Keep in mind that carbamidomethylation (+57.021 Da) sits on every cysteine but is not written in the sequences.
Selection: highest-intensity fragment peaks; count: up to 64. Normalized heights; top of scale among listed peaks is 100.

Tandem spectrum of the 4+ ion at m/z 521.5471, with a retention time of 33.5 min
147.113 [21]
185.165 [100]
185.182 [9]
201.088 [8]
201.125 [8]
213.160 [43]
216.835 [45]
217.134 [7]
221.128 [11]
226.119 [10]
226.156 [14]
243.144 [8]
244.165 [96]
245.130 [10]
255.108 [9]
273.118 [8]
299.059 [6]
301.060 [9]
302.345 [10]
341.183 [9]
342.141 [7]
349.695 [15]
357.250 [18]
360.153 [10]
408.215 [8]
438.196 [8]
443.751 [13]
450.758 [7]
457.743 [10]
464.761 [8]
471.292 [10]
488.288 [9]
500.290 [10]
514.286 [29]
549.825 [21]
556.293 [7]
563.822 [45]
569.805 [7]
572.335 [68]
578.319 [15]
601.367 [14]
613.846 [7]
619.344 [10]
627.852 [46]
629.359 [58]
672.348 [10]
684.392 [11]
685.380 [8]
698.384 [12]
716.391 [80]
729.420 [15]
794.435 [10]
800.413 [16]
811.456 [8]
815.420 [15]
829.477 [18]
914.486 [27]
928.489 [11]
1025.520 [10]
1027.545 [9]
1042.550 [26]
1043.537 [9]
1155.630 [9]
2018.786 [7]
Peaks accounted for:
y1 +K: 147.113
y2 +P: 244.165
y3 +L: 357.250
y4 +N: 471.292
y5 +T: 572.335
y6 +G: 629.359
y7 +S: 716.391
y8 +L: 829.477
b2 +VI: 213.160
b9²⁺: 514.286
b10²⁺ +V: 563.822
b11²⁺ +Q: 627.852
b12²⁺ +L: 684.392
y2-H2O: 226.156
y7-H2O: 698.384
y7-H2O²⁺: 349.695
y8-H2O: 811.456
b11-NH3²⁺: 619.344
a2: 185.165
int LS: 201.125
int PF-CO: 217.134
int NK: 243.144
int PF: 245.130
int GTN-H2O: 255.108
int GTN: 273.118
int SGTN: 360.153
int FVQL: 488.288
Suggested sequence: VINKDGRPFVQLSGTNLPK
Match probability: 99%
Modifications: none
Error: +0.3 ppm
Backbone bonds with an ion: 11 of 18

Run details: This sample is of Giardia duodenalis assemblage B origin. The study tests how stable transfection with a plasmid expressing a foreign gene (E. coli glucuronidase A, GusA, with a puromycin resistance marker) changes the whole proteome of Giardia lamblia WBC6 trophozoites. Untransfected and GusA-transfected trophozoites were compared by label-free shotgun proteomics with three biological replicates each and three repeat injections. Sample conditions: strain: WBC6; material: trophozoites; genotype: wild type (untransfected); medium: modified TYI-S-33. The peptides come from proteins digested with trypsin. Acquisition details: instrument Q Exactive HF, fragmentation HCD.